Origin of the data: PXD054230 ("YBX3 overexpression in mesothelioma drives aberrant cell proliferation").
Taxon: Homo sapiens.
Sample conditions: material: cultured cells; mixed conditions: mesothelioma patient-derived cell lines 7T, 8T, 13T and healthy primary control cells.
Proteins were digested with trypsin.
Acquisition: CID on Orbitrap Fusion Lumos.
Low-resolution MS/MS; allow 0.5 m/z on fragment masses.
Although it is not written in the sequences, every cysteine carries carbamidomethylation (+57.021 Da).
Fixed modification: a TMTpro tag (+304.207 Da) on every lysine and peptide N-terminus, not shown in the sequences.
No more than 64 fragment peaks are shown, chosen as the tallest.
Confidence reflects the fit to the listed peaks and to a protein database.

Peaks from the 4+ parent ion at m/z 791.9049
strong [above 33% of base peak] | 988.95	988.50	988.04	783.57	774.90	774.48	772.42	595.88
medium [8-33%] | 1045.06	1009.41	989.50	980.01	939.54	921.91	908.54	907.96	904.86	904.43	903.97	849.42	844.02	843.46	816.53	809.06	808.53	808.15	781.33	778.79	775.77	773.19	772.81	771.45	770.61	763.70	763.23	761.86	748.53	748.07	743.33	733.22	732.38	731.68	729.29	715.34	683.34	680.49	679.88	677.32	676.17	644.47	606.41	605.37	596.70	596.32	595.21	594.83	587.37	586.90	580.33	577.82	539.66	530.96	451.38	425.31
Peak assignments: 451.38: y1 +K, 580.33: y2 +E, 772.42: y12^2, 808.15: y13^2 +A, 843.46: y14^2 +A, 907.96: y15^2 +E, 988.04: y16^2 +C, 606.41: b3 +MVA, 748.53: b5 +AA, 903.97: b15^2, 939.54: b16^2 +A, 988.95: b17^2 +V, 849.42: b6 or y5-NH3
Top candidate: MVAAATNNLCEAANAAVQGHASQEK (confidence 99%)
PTMs: only the fixed ones | Calculated monoisotopic mass: 3163.6000 Da | Bond coverage: 12 of 24 | Species: Homo sapiens | Neutral mass: 3163.590 Da | Order taken from the database: M1-A3, T6-L9, N14-A15, Q18-Q23